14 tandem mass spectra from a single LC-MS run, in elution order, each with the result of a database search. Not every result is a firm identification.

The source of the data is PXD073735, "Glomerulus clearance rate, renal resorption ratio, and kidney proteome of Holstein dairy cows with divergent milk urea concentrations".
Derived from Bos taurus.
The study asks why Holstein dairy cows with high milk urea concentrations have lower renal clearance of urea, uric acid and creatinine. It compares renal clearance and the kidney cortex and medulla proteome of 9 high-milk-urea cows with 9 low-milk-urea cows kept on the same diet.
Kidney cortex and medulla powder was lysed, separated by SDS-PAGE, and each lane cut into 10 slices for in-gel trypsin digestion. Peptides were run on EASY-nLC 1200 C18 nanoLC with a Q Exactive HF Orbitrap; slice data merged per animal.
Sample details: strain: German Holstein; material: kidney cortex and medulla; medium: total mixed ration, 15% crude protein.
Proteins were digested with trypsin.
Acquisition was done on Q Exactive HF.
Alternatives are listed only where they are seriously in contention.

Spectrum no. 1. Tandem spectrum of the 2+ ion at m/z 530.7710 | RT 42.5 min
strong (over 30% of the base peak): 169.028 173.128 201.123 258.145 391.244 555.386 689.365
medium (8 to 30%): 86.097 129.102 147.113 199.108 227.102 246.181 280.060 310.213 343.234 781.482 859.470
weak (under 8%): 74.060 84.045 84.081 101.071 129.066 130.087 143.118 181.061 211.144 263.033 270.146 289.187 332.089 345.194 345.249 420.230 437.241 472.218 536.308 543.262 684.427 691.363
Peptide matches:
#1 C[+47.9847]QPEPLVVK	85%
#2 none of these	15%
Mods: trioxidation on C1; Elemental formula: C45H77N11O16S; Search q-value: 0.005; Residues the ladder does not order: C1-Q2, P5-L6
Annotated peaks: 84.045 = immonium E-H2O; 84.081 = immonium K-NH3; 86.097 = immonium L/I; 101.071 = immonium Q; 129.102 = y1-H2O; 130.087 = y1-NH3; 147.113 = y1; 246.181 = y2; 263.033 = b2-NH3; 280.060 = b2; 310.213 = PLV internal; 345.249 = y3; 391.244 = y7^2+; 437.241 = PEPL internal; 536.308 = PEPLV internal; 555.386 = y5; 684.427 = y6; 781.482 = y7

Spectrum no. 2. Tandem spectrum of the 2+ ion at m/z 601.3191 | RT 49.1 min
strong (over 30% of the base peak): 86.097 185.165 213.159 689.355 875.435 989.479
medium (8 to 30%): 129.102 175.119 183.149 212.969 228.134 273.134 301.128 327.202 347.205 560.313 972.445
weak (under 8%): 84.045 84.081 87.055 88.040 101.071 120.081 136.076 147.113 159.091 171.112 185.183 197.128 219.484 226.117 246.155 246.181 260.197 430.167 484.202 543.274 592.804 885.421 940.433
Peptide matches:
#1 VINWENVTAR	99%
Mods: none; Elemental formula: C53H84N16O16; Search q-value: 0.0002; Residues the ladder does not order: V1-I2, N6-V7
Annotated peaks: 84.045 = immonium E-H2O; 86.097 = immonium L/I; 87.055 = immonium N; 159.091 = immonium W; 175.119 = y1; 185.165 = a2; 213.159 = b2; 228.134 = IN internal; 246.155 = y2; 273.134 = NW-CO internal; 301.128 = NW internal; 327.202 = b3; 347.205 = y3; 543.274 = y9-NH3^2+; 560.313 = y5; 592.804 = precursor-NH3^2+; 689.355 = y6; 875.435 = y7; 972.445 = y8-NH3; 989.479 = y8

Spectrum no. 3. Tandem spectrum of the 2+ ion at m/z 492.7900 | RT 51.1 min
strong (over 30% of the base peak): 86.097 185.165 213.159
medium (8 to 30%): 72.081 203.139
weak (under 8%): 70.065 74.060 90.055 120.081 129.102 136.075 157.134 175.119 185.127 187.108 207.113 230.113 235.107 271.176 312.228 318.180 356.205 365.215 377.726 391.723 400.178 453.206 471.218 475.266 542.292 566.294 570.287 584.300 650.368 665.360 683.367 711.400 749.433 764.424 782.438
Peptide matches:
#1 LVVST[-18.0106]QTALA	35%
#2 LVVSTQT[-18.0106]ALA	35%
#3 LVVS[-18.0106]TQTALA	15%
Same sequence; the site is what is uncertain.
Annotated peaks under the best match: 72.081 = immonium V; 74.060 = immonium T; 86.097 = immonium L/I; 90.055 = y1; 185.127 = y2-H2O; 185.165 = a2; 187.108 = VS internal; 203.139 = y2; 213.159 = b2; 230.113 = QT internal; 312.228 = b3; 711.400 = b7; 764.424 = b8-H2O; 782.438 = b8

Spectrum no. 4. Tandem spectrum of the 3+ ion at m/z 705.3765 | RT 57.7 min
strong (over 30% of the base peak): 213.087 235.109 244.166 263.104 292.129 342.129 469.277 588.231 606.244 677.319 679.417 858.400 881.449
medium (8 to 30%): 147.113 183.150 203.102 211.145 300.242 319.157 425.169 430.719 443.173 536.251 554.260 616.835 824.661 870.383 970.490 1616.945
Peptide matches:
#1 DFVAPHLTPPSGSQPLPPGAK at M+1	90%
Mods: none; Elemental formula: C97H149N25O28; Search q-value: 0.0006; Residues the ladder does not order: D1-F2, V3-T8, P9-Q14, P15-L16, P17-A20
Annotated peaks: 147.113 = y1; 235.109 = a2; 263.104 = b2; 469.277 = y5; 554.260 = PPSGSQ internal; 616.835 = y13^2+; 679.417 = y7; 881.449 = b8

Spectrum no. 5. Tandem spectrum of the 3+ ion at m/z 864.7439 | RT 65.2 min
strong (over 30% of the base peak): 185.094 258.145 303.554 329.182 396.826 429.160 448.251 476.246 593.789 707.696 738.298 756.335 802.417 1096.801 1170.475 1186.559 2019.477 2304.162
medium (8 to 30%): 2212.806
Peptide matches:
#1 SGIAFPSEDLVDSSPSEANNEAVQK at M+1	60%
#2 none of these	40%
Annotated peaks: 185.094 = PS internal; 258.145 = b3; 329.182 = b4; 429.160 = PSED internal; 476.246 = b5; 593.789 = y11^2+; 802.417 = y7; 1186.559 = y11

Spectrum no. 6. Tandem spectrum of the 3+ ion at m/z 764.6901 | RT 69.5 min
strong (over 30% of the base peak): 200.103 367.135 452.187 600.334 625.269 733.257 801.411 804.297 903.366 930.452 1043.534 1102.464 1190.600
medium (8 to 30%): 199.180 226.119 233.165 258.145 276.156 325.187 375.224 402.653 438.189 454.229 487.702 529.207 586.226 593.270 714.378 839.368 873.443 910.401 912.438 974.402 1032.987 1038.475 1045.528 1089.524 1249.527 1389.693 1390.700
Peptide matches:
#1 HFEN[+0.9840]GM[+15.9949]AVAQFLESNPQVEK	95%
Mods: deamidation on N4 and oxidation on M6; Elemental formula: C100H150N26O34S; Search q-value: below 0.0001; Residues the ladder does not order: H1-N4, P16-Q17, E19-K20
Annotated peaks: 200.103 = AQ internal; 226.119 = PQ internal; 258.145 = y2-H2O; 276.156 = y2; 325.187 = PQV internal; 367.135 = b6^2+; 375.224 = y3; 402.653 = b7^2+; 452.187 = b8^2+; 454.229 = PQVE internal; 487.702 = b9^2+; 529.207 = b4; 586.226 = b5; 600.334 = y5; 625.269 = b11^2+; 714.378 = y6; 733.257 = b6; 801.411 = y7; 804.297 = b7; 839.368 = b8-CH4SO; 903.366 = b8; 910.401 = b9-CH4SO; 912.438 = y8-H2O; 930.452 = y8; 974.402 = b9; 1043.534 = y9; 1102.464 = b10; 1190.600 = y10; 1249.527 = b11; 1389.693 = y12; 1390.700 = y12 M+1

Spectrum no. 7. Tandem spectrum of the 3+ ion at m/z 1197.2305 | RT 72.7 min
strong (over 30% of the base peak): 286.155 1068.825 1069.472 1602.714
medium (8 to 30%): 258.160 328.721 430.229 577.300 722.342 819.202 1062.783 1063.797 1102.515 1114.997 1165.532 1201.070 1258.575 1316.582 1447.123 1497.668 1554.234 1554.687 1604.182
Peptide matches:
#1 VWVPNTNFDDATNWSQNRPPC[+71.0371]AGAAVEFPADK at M+1	85%
#2 none of these	15%
Mods: propionamide on C21; Elemental formula: C159H230N44O50S; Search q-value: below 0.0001; Residues the ladder does not order: V1-W2, P4-D9, T12-R18, P19-E27, P29-K32
Annotated peaks: 258.160 = a2; 286.155 = b2; 430.229 = y4; 577.300 = y5; 722.342 = y14^2+; 1165.532 = y21^2+; 1201.070 = y22^2+; 1258.575 = y23^2+; 1497.668 = b27-H2O^2+; 1602.714 = y29^2+

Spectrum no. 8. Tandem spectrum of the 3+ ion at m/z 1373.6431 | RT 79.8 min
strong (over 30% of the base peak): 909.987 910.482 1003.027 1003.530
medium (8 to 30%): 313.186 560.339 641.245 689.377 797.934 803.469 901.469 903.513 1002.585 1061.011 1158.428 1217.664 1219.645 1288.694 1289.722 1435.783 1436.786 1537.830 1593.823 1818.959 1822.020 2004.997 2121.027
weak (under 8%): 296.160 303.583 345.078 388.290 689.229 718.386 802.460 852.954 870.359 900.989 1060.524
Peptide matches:
#1 QAIDDDC[+71.0371]NQTGQM[+15.9949]TAGFLDWPQGTFASQVTLEGDKIK at M+3	85%
#2 none of these	15%
Mods: propionamide on C7 and oxidation on M13; Elemental formula: C176H271N47O63S2; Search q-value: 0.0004; Residues the ladder does not order: Q1-I3, D4-L18, P21-Q22, G23-T24, S27-Q28, G33-D34, K35-K37
Annotated peaks: 296.160 = b3-NH3; 313.186 = b3; 388.290 = y3; 560.339 = y5; 641.245 = b6-NH3; 689.377 = y6; 718.386 = y13^2+; 802.460 = y7; 803.469 = y7 M+1; 852.954 = y16-NH3^2+; 900.989 = y17-H2O^2+; 901.469 = y17-NH3^2+; 903.513 = y8; 909.987 = y17^2+; 910.482 = y17^2+ M+1; 1002.585 = y9; 1003.027 = y18^2+; 1003.530 = y18^2+ M+1; 1060.524 = y19^2+; 1158.428 = b10-NH3; 1217.664 = y11; 1288.694 = y12; 1435.783 = y13; 1436.786 = y13 M+1; 1593.823 = y15; 1818.959 = y17

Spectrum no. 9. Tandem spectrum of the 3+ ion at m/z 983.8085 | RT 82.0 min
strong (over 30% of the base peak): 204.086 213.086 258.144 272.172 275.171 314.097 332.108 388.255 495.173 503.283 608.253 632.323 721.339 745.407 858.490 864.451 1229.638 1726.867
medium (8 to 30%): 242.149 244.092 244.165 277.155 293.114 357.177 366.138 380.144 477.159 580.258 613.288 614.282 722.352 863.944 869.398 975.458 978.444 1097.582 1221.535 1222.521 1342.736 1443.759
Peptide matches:
#1 DSEYLLQENEPDATLDQQLLEDLQK at M+2	98%
Mods: none; Elemental formula: C126H199N31O50; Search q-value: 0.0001; Residues the ladder does not order: D1-E3, Q7-E8, N9-E10, P11-A13, D16-Q18, Q24-K25
Annotated peaks: 213.086 = PD internal; 242.149 = LQ internal; 244.092 = EN internal; 258.144 = y2-NH3; 275.171 = y2; 277.155 = YL internal; 293.114 = EY internal; 314.097 = b3-H2O; 332.108 = b3; 357.177 = LDQ internal; 380.144 = SEY internal; 388.255 = y3; 477.159 = b4-H2O; 495.173 = b4; 503.283 = y4; 580.258 = a5; 608.253 = b5; 632.323 = y5; 721.339 = b6; 745.407 = y6; 858.490 = y7; 863.944 = y15^2+; 864.451 = y15^2+ M+1; 978.444 = b8; 1097.582 = y9-NH3; 1221.535 = b10; 1229.638 = y10; 1342.736 = y11; 1443.759 = y12; 1726.867 = y15

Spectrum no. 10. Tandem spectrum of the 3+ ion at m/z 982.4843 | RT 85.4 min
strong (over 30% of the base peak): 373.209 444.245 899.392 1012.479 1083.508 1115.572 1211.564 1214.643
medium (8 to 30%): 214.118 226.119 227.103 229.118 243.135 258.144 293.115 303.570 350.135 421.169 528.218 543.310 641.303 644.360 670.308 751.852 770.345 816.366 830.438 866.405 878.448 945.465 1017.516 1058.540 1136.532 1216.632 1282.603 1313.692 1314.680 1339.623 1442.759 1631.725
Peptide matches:
#1 DGHFALEELAQAGYEVVGLDWTVAPEK at M+1	99%
Mods: none; Elemental formula: C134H198N32O43; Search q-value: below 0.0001; Residues the ladder does not order: D1-A5, P25-K27
Annotated peaks: 227.103 = PE internal; 229.118 = EV internal; 243.135 = LE internal; 258.144 = y2-H2O; 293.115 = YE internal; 350.135 = GYE internal; 373.209 = y3; 421.169 = AGYE internal; 444.245 = y4; 528.218 = b5; 543.310 = y5; 641.303 = b6; 644.360 = y6; 670.308 = b13^2+; 751.852 = b14^2+; 770.345 = b7; 816.366 = b15^2+; 830.438 = y7; 899.392 = b8; 945.465 = y8; 1012.479 = b9; 1058.540 = y9; 1083.508 = b10; 1115.572 = y10; 1211.564 = b11; 1214.643 = y11; 1282.603 = b12; 1313.692 = y12; 1339.623 = b13; 1442.759 = y13; 1631.725 = b15

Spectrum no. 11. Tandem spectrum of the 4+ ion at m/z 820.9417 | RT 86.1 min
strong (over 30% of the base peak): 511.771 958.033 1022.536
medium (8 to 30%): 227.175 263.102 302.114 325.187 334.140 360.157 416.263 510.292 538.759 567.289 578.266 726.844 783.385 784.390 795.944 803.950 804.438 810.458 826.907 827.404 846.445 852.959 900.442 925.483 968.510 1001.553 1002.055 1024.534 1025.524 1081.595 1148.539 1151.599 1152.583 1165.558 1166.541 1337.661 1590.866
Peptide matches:
#1 LLGTQHGEGNSALSPLNPGELLIALHNIDSAK at M+1	80%
#2 LLGTQHGEGN[+0.9840]SALSPLNPGELLIALHNIDSAK	5%
The extra dalton could be deamidation or an isotope peak.
Annotated peaks under the best match: 227.175 = b2; 325.187 = PLN internal; 510.292 = PGELL internal; 538.759 = b11-H2O^2+; 784.390 = y7; 795.944 = y15^2+; 852.959 = y16^2+; 958.033 = y18^2+; 968.510 = y9; 1001.553 = y19^2+; 1002.055 = y19^2+ M+1; 1081.595 = y10; 1148.539 = b12-NH3; 1165.558 = b12; 1590.866 = y15

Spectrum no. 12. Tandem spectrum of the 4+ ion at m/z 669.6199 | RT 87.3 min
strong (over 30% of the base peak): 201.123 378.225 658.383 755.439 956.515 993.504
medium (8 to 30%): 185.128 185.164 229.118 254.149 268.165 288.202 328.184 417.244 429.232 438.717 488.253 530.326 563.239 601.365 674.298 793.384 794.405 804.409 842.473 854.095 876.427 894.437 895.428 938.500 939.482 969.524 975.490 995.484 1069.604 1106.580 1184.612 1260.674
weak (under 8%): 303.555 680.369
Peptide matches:
#1 KLDTMGFTVLATVLDLNSPGALELR at M+1	99%
Mods: none; Elemental formula: C119H200N30O37S; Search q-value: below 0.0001; Residues the ladder does not order: K1-F7, A11-L14, L24-R25
Annotated peaks: 185.128 = LA internal; 201.123 = TV internal; 229.118 = LD internal; 288.202 = y2; 328.184 = VLD internal; 378.225 = y7^2+; 417.244 = y3; 429.232 = TVLD internal; 438.717 = b8-H2O^2+; 488.253 = b9-H2O^2+; 530.326 = y4; 601.365 = y5; 658.383 = y6; 680.369 = b13-H2O^2+; 755.439 = y7; 793.384 = b7; 842.473 = y8; 876.427 = b8-H2O; 894.437 = b8; 938.500 = y9-H2O; 939.482 = y9-NH3; 956.515 = y9; 975.490 = b9-H2O; 993.504 = b9; 1069.604 = y10; 1106.580 = b10; 1184.612 = y11; 1260.674 = b12-H2O

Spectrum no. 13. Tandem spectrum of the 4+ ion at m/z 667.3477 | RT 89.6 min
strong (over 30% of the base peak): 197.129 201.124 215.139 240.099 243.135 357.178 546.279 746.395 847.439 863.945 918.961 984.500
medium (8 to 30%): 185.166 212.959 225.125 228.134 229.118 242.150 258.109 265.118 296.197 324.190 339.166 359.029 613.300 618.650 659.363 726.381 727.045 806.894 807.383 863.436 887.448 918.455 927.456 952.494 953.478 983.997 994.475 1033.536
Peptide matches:
#1 EIVEQVIQLFKDEVM[+15.9949]TSLSHFR at M+2	95%
Mods: oxidation on M15; Elemental formula: C119H190N30O37S; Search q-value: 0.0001; Residues the ladder does not order: E1-I2, V3-Q5, F10-V14, S19-R22
Annotated peaks: 201.124 = SL internal; 215.139 = a2; 225.125 = b2-H2O; 228.134 = QV internal; 229.118 = VE internal; 240.099 = EQ-H2O internal; 242.150 = IQ internal; 243.135 = b2; 258.109 = EQ internal; 324.190 = b3-H2O; 339.166 = VEQ-H2O internal; 357.178 = VEQ internal; 546.279 = y4; 618.650 = y15^3+; 659.363 = y5; 746.395 = y6; 806.894 = y13^2+; 847.439 = y7; 863.436 = y14^2+; 863.945 = y14^2+ M+1; 918.455 = y15-H2O^2+; 918.961 = y15-NH3^2+; 927.456 = y15^2+; 983.997 = y16^2+; 984.500 = y16^2+ M+1; 994.475 = y8; 1033.536 = y17^2+

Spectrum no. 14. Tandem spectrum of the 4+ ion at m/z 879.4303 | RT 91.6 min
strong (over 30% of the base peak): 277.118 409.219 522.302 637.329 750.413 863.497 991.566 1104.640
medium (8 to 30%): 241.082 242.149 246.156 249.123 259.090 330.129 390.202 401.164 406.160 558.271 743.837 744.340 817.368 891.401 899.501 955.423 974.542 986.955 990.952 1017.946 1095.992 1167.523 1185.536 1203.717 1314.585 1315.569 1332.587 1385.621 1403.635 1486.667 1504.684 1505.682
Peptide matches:
#1 EFLWQEGHSAFATFEEAAEEVLQILDLYAR at M+2	99%
Mods: none; Elemental formula: C162H234N38O50; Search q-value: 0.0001; Residues the ladder does not order: E1-F2, W4-A10, F11-A12, F14-E16, A17-E20, L22-Q23, A29-R30
Annotated peaks: 241.082 = EE-H2O internal; 242.149 = LQ internal; 246.156 = y2; 249.123 = a2; 259.090 = EE internal; 277.118 = b2; 330.129 = EEA internal; 390.202 = b3; 401.164 = EEAA internal; 406.160 = FEE internal; 409.219 = y3; 522.302 = y4; 558.271 = b4-H2O; 637.329 = y5; 743.837 = b13-H2O^2+; 744.340 = b13-H2O^2+ M+1; 750.413 = y6; 817.368 = b14-H2O^2+; 863.497 = y7; 955.423 = b16^2+; 1017.946 = b18-NH3^2+; 1104.640 = y9; 1167.523 = b10-H2O; 1185.536 = b10; 1203.717 = y10; 1314.585 = b11-H2O; 1315.569 = b11-NH3; 1385.621 = b12-H2O; 1403.635 = b12; 1486.667 = b13-H2O; 1504.684 = b13; 1505.682 = b13 M+1